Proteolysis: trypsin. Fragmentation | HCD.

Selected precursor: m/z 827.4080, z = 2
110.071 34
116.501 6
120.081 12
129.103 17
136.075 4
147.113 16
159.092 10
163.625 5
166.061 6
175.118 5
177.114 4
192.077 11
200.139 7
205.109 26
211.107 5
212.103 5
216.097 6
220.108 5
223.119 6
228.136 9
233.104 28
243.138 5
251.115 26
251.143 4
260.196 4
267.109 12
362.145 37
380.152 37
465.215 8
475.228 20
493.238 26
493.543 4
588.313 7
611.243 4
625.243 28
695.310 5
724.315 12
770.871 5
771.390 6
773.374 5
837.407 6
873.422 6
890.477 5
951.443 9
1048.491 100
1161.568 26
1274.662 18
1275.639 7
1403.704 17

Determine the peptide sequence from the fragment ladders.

Converting the precursor at m/z 827.4080 (2+) to neutral mass gives 1652.801 Da.

y ladder as read from the C-terminus, with water plus a proton (19.018) as the base:
y1 147.113: +128.095 = K
y(n) 465.215: +318.102 = residues left unassigned
y(n) 625.243: +160.028 = C(+57.02)
y(n) 724.315: +99.072 = V
y(n) 837.407: +113.092 = L/I
y(n) 951.443: +114.036 = N
y(n) 1048.491: +97.048 = P
y(n) 1161.568: +113.077 = L/I
y(n) 1274.662: +113.094 = L/I
y(n) 1403.704: +129.042 = E
Beyond the last y ion, up to the whole peptide (MH+): 250.10 = a gap, perhaps S + Y

b ladder (N-terminus first), start = proton (1.007):
b2 251.115: +250.108 = a gap, perhaps S + Y
b3 380.152: +129.037 = E
b4 493.238: +113.086 = L/I

Combined: [250.108 Da]ELLPNLVC(+57.02)[318.102 Da]K. These steps give only the mass of each gap. I and L are not distinguished.

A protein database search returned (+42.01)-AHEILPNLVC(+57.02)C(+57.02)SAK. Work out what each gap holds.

250.108: (+42.01)-AH, 250.107 by calculation
318.102: C(+57.02)SA, 318.100 by calculation
Peptide mass: 1652.801 Da (calculated).

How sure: high
Peak labels: 110.071 immonium H | 129.103 y1-H2O | 147.113 y1 | 200.139 y2-H2O | 212.103 int PN | 223.119 a2 | 228.136 int NL | 233.104 b2-H2O | 251.115 b2 | 267.109 int HE | 362.145 b3-H2O | 380.152 b3 | 465.215 y4 | 475.228 b4-H2O | 493.238 b4 | 588.313 b5-H2O | 625.243 y5 | 724.315 y6 | 770.871 y13++ | 837.407 y7 | 951.443 y8 | 1048.491 y9 | 1161.568 y10 | 1274.662 y11 | 1403.704 y12